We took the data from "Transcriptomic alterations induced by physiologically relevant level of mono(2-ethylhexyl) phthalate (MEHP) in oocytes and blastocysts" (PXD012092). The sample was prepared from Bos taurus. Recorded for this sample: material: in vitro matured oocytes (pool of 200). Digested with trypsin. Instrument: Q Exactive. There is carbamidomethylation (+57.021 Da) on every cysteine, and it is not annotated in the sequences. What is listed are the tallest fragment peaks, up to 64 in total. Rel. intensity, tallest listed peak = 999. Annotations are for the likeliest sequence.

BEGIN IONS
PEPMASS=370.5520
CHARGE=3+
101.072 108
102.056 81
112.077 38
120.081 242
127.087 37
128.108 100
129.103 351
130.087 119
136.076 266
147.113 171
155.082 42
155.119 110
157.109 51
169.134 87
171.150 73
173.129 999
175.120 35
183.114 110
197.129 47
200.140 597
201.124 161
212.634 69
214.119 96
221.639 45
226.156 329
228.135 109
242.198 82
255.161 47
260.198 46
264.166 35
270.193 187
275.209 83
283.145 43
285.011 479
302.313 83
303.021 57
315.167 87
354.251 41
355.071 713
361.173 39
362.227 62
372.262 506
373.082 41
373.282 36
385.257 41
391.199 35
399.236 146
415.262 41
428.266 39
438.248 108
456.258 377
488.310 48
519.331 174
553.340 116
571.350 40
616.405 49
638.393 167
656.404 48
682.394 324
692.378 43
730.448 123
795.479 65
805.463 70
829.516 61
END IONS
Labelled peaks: 147.113 [y1], 275.209 [y2], 372.262 [y3], 519.331 [y4], 682.394 [y5], 795.479 [y6], 201.124 [b2], 315.167 [b3], 129.103 [y1-H2O], 130.087 [y1-NH3], 354.251 [y3-H2O], 183.114 [b2-H2O], 173.129 [a2], 391.199 [internal NIY], 120.081 [immonium F], 136.076 [immonium Y]
Candidates, best first:
1. TVNIYFPKK | very strong, 99%
Modifications: none
Formula: C54H84N12O13
Monoisotopic mass: 1108.6281 Da
Error: +5.5 ppm
Intensity explained: 40%
Bond coverage: 7 of 8
Source protein: Phospholipase A-2-activating protein (PLAA, A7Z055)
Protein positions: 531-539
Organism: Bos taurus
Observed mass: 1108.634 Da
Residues whose order the peaks leave open: T1-V2